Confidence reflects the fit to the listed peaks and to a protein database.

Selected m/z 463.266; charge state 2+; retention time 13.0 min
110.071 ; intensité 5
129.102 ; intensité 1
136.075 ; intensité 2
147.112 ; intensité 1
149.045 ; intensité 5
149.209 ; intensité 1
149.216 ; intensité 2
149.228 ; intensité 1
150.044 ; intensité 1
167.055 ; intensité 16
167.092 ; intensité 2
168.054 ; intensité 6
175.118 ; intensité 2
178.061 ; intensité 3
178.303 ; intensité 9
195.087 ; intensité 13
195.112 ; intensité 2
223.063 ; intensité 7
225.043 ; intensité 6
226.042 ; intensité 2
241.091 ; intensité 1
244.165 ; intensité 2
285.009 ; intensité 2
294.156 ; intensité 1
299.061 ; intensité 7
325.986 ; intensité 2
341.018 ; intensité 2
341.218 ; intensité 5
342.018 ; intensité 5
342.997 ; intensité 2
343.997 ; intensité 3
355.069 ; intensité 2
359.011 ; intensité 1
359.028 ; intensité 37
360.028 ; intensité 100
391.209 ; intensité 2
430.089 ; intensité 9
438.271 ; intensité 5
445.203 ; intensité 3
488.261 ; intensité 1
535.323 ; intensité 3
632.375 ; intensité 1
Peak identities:
  147.112 y1
  244.165 y2
  341.218 y3
  438.271 y4
  535.323 y5
  632.375 y6
  195.087 b2
  294.156 b3
  391.209 b4
  488.261 b5
  129.102 y1-H2O
  167.092 a2
  110.071 imm(H)
What it could be:
  GHVPPPPPK: high
PTMs: none
Calculated monoisotopic mass: 924.5181 Da
Explained intensity: 15%
Cleavages seen: 7 of 8
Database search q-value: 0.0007
Measured neutral mass: 924.517 Da
Residues whose order the peaks leave open: G1-H2

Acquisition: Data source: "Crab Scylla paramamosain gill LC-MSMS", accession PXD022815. Sample source (organism): Scylla paramamosain. Proteins were subjected to digestion with trypsin. Mass spectrometer: Orbitrap Fusion Lumos. Fragmentation method: HCD.